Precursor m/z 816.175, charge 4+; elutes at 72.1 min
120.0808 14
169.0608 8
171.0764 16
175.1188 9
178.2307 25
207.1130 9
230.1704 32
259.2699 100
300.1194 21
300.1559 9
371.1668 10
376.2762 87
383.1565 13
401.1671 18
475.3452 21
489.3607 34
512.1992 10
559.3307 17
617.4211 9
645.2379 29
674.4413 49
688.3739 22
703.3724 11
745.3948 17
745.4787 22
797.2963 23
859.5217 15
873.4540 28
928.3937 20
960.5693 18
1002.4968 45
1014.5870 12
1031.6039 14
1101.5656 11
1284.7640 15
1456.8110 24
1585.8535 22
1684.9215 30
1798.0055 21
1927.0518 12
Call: [TMT6plex]-SLEEGQEVSFEIVEGN[Deamidated]RGPQASNVVK[TMT6plex] (about even) / [TMT6plex]-SLEEGQEVSFEIVEGNRGPQASN[Deamidated]VVK[TMT6plex] (less likely) / [TMT6plex]-SLEEGQEVSFEIVEGNRGPQ[Deamidated]ASNVVK[TMT6plex] (less likely)
Protein: Cold shock protein CspD (cspD, P51777) | Protein positions: 40-65 | Precursor neutral mass: 3260.671 Da
Peak labels for the leading candidate:
376.2762: y1
475.3452: y2
1284.7640: y10
1456.8110: y12
1585.8535: y13
1684.9215: y14
1798.0055: y15
1927.0518: y16
559.3307: b3
688.3739: b4
745.3948: b5
873.4540: b6
1002.4968: b7
1101.5656: b8
401.1671: internal VEGN[Deamidated]
120.0808: Imm-F
230.1704: cleaved tag

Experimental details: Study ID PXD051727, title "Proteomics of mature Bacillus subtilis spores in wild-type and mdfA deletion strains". The sample was obtained from Bacillus subtilis PY79. Sample conditions: strain: PY79; material: mature spores; extract: high pH reversed-phase peptide fraction; fraction: 1. The enzyme used for digestion was trypsin. Which instrument? Orbitrap Fusion.